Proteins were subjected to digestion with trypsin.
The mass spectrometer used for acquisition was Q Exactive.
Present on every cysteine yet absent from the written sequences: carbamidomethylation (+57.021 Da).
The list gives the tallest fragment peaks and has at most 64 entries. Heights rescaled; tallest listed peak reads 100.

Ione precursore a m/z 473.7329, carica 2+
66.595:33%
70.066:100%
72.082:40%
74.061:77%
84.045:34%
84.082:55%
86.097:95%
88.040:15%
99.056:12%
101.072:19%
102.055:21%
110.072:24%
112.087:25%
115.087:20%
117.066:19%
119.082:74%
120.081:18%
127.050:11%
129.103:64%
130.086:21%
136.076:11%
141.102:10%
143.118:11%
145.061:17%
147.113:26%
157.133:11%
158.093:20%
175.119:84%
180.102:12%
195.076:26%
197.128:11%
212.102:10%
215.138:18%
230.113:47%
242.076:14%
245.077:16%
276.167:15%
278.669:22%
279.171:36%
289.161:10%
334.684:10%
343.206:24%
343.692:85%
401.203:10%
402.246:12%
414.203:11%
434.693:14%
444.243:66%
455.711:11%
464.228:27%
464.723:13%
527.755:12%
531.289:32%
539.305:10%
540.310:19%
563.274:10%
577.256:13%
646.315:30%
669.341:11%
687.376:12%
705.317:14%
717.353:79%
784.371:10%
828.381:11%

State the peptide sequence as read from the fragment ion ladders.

The uncharged mass of the precursor at m/z 473.7329 (2+) is 945.451 Da.

Here is the y series, read from the C-terminus and starting from water plus a proton (19.018):
y1 175.119: +156.101 = R
y2 289.161: +114.042 = N
y3 402.246: +113.085 = L/I
y4 531.289: +129.043 = E
y5 646.315: +115.026 = D
y6 717.353: +71.038 = A
Interval from the last y ion to the full peptide (MH+): 229.11 = possibly Q + T

These steps get as far as {229.11}ADELNR, leaving the gaps open. I and L are not distinguished.

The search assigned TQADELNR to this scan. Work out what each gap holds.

- TQ: calculated 229.106, observed 229.11
Whole peptide: calculated 945.452 Da, measured 945.451.

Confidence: 99%
Ion assignments: {"175.119": "y1", "289.161": "y2", "402.246": "y3", "531.289": "y4", "646.315": "y5", "717.353": "y6", "230.113": "b2", "158.093": "y1-NH3", "828.381": "y7-NH3", "414.203": "y7-H2O^2", "212.102": "b2-H2O", "74.061": "a1", "464.723": "precursor-H2O^2", "84.045": "imm. E-H2O", "86.097": "imm. L/I", "88.040": "imm. D", "101.072": "imm. Q", "102.055": "imm. E", "112.087": "imm. R-NH3"}